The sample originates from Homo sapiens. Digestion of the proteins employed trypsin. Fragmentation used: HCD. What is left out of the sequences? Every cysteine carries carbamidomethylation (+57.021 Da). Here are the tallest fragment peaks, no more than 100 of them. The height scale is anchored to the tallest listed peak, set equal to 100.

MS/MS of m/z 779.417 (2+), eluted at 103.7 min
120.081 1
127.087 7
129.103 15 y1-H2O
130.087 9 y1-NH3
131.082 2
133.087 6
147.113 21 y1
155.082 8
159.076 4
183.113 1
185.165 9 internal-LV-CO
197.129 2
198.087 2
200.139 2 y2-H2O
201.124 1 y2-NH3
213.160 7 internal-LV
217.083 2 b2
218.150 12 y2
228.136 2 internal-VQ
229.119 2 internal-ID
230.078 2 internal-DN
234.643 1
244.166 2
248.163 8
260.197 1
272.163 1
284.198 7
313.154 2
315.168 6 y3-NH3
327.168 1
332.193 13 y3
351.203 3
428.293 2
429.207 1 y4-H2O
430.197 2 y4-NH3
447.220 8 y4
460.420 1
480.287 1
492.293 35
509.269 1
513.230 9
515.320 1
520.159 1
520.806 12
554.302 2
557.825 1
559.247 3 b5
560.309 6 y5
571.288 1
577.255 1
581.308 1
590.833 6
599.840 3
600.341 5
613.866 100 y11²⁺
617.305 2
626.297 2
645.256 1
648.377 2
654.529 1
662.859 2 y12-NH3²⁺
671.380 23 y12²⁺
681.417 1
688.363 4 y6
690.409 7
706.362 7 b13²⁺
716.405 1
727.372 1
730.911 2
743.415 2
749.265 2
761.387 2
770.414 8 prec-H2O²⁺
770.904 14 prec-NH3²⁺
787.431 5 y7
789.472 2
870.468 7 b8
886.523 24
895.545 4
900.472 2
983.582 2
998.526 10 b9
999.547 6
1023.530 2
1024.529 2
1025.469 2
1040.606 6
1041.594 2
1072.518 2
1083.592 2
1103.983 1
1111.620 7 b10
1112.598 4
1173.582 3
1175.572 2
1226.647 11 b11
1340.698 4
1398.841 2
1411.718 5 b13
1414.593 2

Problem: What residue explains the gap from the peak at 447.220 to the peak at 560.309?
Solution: That is a gap of 113.089, so it matches leucine or isoleucine (L/I) (residue mass 113.084).

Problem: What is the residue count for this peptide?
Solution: Peptide length = 14 residues.

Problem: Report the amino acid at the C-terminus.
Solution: Lysine, written K.

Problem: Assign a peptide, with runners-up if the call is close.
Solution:
- SEN[Deamidated]ARLVVQIDNAK	99%

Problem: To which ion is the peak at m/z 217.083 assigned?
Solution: What appears at m/z 217.083 is b2, namely the first 2 residues (SE), charge 1+.

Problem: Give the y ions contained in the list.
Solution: y1, y2, y3, y4, y5, y6, y7, y11 and y12.

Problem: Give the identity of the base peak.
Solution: The peak at m/z 613.866 is y11²⁺: the last 11 residues (ARLVVQIDNAK), charge 2+.

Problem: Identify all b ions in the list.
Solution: b2, b5, b8, b9, b10, b11 and b13.